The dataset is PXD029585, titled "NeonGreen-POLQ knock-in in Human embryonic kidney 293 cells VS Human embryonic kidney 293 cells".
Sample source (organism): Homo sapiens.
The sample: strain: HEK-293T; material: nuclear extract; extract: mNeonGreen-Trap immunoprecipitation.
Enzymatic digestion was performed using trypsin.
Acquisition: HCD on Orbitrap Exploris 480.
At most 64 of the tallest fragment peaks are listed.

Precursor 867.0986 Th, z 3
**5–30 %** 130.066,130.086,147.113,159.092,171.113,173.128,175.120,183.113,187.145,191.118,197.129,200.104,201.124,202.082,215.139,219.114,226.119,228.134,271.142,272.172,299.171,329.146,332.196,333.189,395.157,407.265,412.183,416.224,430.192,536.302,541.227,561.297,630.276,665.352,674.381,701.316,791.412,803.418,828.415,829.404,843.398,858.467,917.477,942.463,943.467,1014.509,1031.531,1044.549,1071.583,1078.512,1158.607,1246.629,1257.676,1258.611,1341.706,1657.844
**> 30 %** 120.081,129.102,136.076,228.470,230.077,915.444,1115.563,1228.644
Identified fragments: 230.077 = b2 | 915.444 = y7 | 1115.563 = y9 | 120.081 = F immonium | 129.102 = y1-H2O | 136.076 = Y immonium | 1228.644 = y10 | 173.128 = VT-CO internal | 1014.509 = y8 | 329.146 = b3 | 201.124 = VT internal | 228.134 = LN internal | 147.113 = y1 | 430.192 = b4 | 665.352 = y5 | 828.415 = y6 | 412.183 = b4-H2O | 630.276 = b6 | 701.316 = b7 | 407.265 = y3 | 541.227 = b5-H2O | 536.302 = y4 | 943.467 = b9 M+1 | 942.463 = b9 | 197.129 = IT-H2O internal | 215.139 = IT internal | 130.086 = y1-NH3 | 187.145 = IT-CO internal | 202.082 = a2 | 200.104 = AQ internal | 183.113 = VT-H2O internal | 271.142 = AAQ internal | 1657.844 = y14
Peptide call: DNVTEAAQLNDSIITVSYEEFLK
Estimated confidence: 99%
Competing matches: none close
Modifications: none; Monoisotopic mass: 2598.2701 Da; Mass error: +1.5 ppm; Explained intensity: 62%; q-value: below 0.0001; Protein's organism: Homo sapiens; Residues the ladder does not order: D1-N2, E5-A6, Q8-L9, N10-I13, F21-L22